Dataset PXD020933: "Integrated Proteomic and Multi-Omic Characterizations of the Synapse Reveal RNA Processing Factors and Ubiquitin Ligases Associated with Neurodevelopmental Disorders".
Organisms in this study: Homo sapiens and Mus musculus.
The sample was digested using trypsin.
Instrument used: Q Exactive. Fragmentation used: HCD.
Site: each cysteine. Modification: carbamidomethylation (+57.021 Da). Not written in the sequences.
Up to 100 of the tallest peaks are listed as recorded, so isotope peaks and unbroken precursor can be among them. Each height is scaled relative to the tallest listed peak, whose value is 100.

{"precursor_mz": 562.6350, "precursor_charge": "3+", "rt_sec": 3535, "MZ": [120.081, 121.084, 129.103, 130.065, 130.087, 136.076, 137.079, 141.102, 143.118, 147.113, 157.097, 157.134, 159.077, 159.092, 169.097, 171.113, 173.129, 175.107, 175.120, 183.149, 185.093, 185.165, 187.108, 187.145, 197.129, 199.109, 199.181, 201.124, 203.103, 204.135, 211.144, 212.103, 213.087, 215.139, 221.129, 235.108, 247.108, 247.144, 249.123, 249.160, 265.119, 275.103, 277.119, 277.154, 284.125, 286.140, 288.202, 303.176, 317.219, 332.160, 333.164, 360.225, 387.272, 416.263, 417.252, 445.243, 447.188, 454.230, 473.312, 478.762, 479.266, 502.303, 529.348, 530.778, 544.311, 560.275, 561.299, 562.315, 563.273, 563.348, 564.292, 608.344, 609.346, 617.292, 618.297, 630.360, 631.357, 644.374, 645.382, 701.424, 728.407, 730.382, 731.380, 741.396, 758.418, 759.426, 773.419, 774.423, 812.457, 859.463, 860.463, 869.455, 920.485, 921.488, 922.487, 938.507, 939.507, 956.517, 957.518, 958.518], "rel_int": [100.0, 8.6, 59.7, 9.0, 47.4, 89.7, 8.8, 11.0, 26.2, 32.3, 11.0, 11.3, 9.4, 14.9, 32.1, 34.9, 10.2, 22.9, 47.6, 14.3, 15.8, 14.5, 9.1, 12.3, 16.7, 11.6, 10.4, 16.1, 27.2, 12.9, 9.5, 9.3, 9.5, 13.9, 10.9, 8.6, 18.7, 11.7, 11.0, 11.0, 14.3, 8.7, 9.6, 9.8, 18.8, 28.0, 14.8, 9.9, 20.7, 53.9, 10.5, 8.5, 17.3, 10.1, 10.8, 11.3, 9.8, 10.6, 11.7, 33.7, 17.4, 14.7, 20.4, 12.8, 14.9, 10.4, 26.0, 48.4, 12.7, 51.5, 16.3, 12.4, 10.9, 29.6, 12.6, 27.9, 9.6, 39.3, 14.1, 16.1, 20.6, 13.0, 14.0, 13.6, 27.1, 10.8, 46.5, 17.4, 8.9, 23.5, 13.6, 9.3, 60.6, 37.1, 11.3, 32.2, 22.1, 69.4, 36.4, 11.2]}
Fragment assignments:
- 175.120: y1
- 288.202: y2
- 387.272: y3
- 502.303: y4
- 630.360: y5
- 758.418: y6
- 859.463: y7
- 956.517: y8
- 478.762: y8++
- 171.113: b2
- 286.140: b3
- 454.230: b5
- 617.292: b6
- 730.382: b7
- 741.396: y6-NH3
- 938.507: y8-H2O
- 143.118: a2
- 284.125: internal ADP
- 332.160: internal PAY
- 445.243: internal PAYL
- 447.188: internal DPAY
- 136.076: Y immonium
- 137.079: Y immonium isotope
- 333.164: internal PAY isotope
- 479.266: y8++ isotope
- 618.297: b6 isotope
- 759.426: y6 isotope
- 860.463: y7 isotope
- 939.507: y8-H2O isotope
- 957.518: y8 isotope
- 958.518: y8 2nd isotope
Candidate peptides: {"VADPAYLPTQQDVLR": "confident"}
Chemical formula: C75H120N20O24
Calculated mass: 1684.8784 Da
Backbone bonds with an ion: 12 of 14
Protein: Guanine nucleotide-binding protein G(q) subunit alpha (GNAQ, P50148)
Precursor neutral mass: 1684.883 Da